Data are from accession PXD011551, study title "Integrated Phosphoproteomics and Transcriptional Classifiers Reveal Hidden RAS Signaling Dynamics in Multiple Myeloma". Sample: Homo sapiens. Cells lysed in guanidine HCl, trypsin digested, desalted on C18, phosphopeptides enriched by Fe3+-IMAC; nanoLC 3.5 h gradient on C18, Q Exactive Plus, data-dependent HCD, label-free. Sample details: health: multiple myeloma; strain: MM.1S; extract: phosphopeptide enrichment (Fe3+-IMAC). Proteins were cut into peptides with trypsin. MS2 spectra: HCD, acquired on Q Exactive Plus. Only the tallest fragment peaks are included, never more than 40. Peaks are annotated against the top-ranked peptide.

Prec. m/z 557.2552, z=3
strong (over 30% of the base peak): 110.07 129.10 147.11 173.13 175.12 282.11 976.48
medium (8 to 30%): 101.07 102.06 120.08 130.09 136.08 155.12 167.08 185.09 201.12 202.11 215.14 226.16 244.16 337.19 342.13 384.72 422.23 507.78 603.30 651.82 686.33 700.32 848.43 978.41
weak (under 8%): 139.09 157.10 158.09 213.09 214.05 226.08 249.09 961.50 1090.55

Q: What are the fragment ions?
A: 147.11 y1, 848.43 y7, 1090.55 y9, 603.30 y10++, 651.82 y11++, 201.12 b2, 129.10 y1-H2O, 130.09 y1-NH3, 686.33 y12-H3PO4++, 173.13 a2, 342.13 int(PDE), 102.06 immonium E

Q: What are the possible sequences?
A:
1) TVS[Phospho]PDEITTRPMDK (high)

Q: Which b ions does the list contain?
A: b2.

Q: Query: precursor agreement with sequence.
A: The m/z should be 557.2549 in theory, so the error is +0.5 ppm.

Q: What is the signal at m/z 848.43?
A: m/z 848.43 is assigned as y7, that is, the last 7 residues (TTRPMDK), charge 1+.

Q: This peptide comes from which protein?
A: Outer kinetochore KNL1 complex subunit KNL1 (KNL1, Q8NG31), residues 954 to 967.